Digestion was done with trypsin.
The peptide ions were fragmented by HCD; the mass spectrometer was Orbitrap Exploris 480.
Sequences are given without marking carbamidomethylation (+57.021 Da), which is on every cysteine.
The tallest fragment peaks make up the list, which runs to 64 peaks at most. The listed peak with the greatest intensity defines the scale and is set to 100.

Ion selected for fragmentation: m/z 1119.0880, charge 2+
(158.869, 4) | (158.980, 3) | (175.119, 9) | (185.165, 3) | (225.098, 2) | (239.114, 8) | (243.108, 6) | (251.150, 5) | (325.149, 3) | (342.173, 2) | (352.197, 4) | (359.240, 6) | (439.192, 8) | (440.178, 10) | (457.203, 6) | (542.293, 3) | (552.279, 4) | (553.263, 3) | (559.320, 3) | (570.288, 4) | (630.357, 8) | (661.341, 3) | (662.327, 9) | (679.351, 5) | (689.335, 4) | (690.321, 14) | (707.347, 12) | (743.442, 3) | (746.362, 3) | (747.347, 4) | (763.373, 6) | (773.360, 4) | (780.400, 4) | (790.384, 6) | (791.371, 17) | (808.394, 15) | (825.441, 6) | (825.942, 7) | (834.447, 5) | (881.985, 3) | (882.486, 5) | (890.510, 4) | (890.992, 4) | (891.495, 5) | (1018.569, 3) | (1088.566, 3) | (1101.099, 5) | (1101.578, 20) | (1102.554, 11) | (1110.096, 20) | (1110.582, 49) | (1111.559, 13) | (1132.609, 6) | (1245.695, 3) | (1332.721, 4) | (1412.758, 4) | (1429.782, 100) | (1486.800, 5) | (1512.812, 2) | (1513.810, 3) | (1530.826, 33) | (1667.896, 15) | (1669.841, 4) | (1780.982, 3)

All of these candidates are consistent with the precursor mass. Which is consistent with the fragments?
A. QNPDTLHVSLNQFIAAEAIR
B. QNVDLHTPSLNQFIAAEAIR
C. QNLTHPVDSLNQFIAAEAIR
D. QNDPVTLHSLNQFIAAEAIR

B = QNVDLHTPSLNQFIAAEAIR.

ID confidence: 99%
Assigned peaks: 175.119 is y1 +R, 359.240 is y3 +AI, 559.320 is y5 +AE, 630.357 is y6 +A, 743.442 is y7 +I, 890.510 is y8 +F, 1018.569 is y9 +Q, 1132.609 is y10 +N, 1245.695 is y11 +L, 1332.721 is y12 +S, 1429.782 is y13 +P, 1530.826 is y14 +T, 1667.896 is y15 +H, 834.447 is y15^2, 1780.982 is y16 +L, 890.992 is y16^2, 243.108 is b2 +QN, 342.173 is b3 +V, 457.203 is b4 +D, 570.288 is b5 +L, 707.347 is b6 +H, 808.394 is b7 +T, 542.293 is y5-NH3, 1412.758 is y13-NH3, 1512.812 is y14-H2O, 1513.810 is y14-NH3, 825.441 is y15-H2O^2, 881.985 is y16-H2O^2, 225.098 is b2-H2O, 325.149 is b3-NH3, 439.192 is b4-H2O, 440.178 is b4-NH3, 552.279 is b5-H2O, 553.263 is b5-NH3, 689.335 is b6-H2O, 690.321 is b6-NH3, 790.384 is b7-H2O, 791.371 is b7-NH3, 679.351 is a6, 780.400 is a7, 1110.582 is parent-NH3^2, 239.114 is int. HT, 251.150 is int. LH, 352.197 is int. LHT, 825.942 is y15-H2O^2 M+1, 882.486 is y16-H2O^2 M+1, 891.495 is y16^2 M+1